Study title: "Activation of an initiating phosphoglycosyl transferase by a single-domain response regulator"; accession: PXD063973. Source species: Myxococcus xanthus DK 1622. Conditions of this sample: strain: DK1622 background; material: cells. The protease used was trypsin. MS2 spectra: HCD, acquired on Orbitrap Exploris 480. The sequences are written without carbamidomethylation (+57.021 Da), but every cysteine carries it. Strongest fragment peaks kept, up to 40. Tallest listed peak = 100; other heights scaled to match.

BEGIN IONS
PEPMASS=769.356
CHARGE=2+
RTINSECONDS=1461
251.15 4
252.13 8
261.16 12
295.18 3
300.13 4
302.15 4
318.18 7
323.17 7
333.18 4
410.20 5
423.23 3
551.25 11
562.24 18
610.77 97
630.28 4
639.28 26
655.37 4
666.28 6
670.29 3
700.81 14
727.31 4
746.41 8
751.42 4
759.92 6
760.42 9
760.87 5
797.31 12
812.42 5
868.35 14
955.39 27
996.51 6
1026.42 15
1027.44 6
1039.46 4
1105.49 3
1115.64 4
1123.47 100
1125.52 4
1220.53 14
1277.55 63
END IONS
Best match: FIGPPASAMDSMGEK
Confidence: 0.99
PTMs: none; Theoretical neutral mass: 1536.6953 Da; Backbone bonds with an ion: 10 of 14; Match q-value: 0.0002; Protein: Propionyl-CoA carboxylase, alpha subunit (pccA, Q1DDA2); Protein positions: 104-118; Taxon: Myxococcus xanthus; Precursor neutral mass: 1536.697 Da; Order not shown by the fragments: F1-I2, S11-M12, G13-K15
Fragment ions: 252.13 [GPP internal]; 261.16 [b2]; 318.18 [b3]; 323.17 [GPPA internal]; 333.18 [y3]; 551.25 [y5]; 562.24 [y11 2+]; 610.77 [y12 2+]; 630.28 [y13-H2O 2+]; 639.28 [y13 2+]; 666.28 [y6]; 797.31 [y7]; 868.35 [y8]; 955.39 [y9]; 1026.42 [y10]; 1123.47 [y11]; 1220.53 [y12]; 1277.55 [y13]